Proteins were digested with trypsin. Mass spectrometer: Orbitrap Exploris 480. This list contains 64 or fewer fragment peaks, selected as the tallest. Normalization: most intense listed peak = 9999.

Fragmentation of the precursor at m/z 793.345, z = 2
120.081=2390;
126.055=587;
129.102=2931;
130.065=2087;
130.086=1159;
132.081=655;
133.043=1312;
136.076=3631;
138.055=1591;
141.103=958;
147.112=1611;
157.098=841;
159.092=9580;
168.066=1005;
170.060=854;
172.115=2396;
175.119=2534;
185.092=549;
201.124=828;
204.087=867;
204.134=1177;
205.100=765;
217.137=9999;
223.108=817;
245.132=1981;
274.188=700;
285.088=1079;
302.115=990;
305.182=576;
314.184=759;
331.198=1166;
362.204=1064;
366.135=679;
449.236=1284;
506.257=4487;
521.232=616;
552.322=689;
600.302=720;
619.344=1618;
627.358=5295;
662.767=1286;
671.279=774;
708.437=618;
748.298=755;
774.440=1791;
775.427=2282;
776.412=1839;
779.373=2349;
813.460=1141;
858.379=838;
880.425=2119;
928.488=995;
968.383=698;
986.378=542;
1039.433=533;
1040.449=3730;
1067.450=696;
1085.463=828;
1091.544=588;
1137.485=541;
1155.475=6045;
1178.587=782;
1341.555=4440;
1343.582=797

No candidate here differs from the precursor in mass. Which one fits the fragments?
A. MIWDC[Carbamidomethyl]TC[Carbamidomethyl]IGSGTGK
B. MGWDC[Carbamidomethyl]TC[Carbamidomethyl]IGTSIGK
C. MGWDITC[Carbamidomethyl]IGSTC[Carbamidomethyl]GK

Candidate A. Number of matched b and y ions: 14 for A, 2 for B and 2 for C.

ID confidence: 99%
Marked peaks: 147.11 y1; 204.13 y2; 305.18 y3; 362.20 y4; 449.24 y5; 506.26 y6; 619.34 y7; 779.37 y8; 880.43 y9; 1040.45 y10; 1155.48 y11; 1341.56 y12; 671.28 y12 2+; 245.13 b2; 129.10 y1-H2O; 130.09 y1-NH3; 662.77 y12-NH3 2+; 217.14 a2; 302.12 internal WD; 133.04 C(cam) immonium; 159.09 W immonium